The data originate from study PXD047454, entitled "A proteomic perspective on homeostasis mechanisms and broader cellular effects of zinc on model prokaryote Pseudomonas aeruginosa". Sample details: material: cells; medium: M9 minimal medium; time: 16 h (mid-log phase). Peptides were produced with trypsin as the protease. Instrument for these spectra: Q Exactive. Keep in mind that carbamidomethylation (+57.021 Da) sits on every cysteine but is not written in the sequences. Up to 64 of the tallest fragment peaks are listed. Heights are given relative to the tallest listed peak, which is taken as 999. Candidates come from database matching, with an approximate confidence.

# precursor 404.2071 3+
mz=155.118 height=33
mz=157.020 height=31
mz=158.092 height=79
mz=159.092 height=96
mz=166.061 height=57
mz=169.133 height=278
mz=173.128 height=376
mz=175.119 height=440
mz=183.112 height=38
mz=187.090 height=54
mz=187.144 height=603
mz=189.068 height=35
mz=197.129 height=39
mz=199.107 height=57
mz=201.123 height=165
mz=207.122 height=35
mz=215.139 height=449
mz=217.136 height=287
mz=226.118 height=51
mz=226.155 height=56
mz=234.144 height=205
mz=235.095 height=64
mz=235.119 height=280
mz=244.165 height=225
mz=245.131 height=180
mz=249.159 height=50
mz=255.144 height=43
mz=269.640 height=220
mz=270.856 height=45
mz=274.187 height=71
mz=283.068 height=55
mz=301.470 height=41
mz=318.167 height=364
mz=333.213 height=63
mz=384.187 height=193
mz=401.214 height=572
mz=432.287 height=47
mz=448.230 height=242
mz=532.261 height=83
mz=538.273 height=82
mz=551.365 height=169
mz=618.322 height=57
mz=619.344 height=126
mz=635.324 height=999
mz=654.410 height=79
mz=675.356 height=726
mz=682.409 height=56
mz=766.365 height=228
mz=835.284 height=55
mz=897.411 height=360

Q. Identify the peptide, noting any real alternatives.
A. VTIMMPHPER
Chance of being right: 0.99

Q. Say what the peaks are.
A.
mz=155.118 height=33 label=?
mz=157.020 height=31 label=?
mz=158.092 height=79 label=y1-NH3
mz=159.092 height=96 label=?
mz=166.061 height=57 label=?
mz=169.133 height=278 label=?
mz=173.128 height=376 label=a2
mz=175.119 height=440 label=y1
mz=183.112 height=38 label=b2-H2O
mz=187.090 height=54 label=?
mz=187.144 height=603 label=internal TI-CO
mz=189.068 height=35 label=?
mz=197.129 height=39 label=internal TI-H2O
mz=199.107 height=57 label=?
mz=201.123 height=165 label=b2
mz=207.122 height=35 label=internal PH-CO
mz=215.139 height=449 label=internal TI
mz=217.136 height=287 label=internal IM-CO
mz=226.118 height=51 label=?
mz=226.155 height=56 label=?
mz=234.144 height=205 label=?
mz=235.095 height=64 label=?
mz=235.119 height=280 label=internal PH
mz=244.165 height=225 label=?
mz=245.131 height=180 label=internal IM
mz=249.159 height=50 label=?
mz=255.144 height=43 label=?
mz=269.640 height=220 label=y4^2
mz=270.856 height=45 label=?
mz=274.187 height=71 label=?
mz=283.068 height=55 label=?
mz=301.470 height=41 label=?
mz=318.167 height=364 label=y5^2
mz=333.213 height=63 label=?
mz=384.187 height=193 label=y3-NH3
mz=401.214 height=572 label=y3
mz=432.287 height=47 label=?
mz=448.230 height=242 label=?
mz=532.261 height=83 label=?
mz=538.273 height=82 label=y4
mz=551.365 height=169 label=?
mz=618.322 height=57 label=?
mz=619.344 height=126 label=?
mz=635.324 height=999 label=y5
mz=654.410 height=79 label=?
mz=675.356 height=726 label=?
mz=682.409 height=56 label=?
mz=766.365 height=228 label=y6
mz=835.284 height=55 label=?
mz=897.411 height=360 label=y7

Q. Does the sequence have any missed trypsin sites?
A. No.

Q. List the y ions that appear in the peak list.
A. y1, y3, y4, y5, y6 and y7.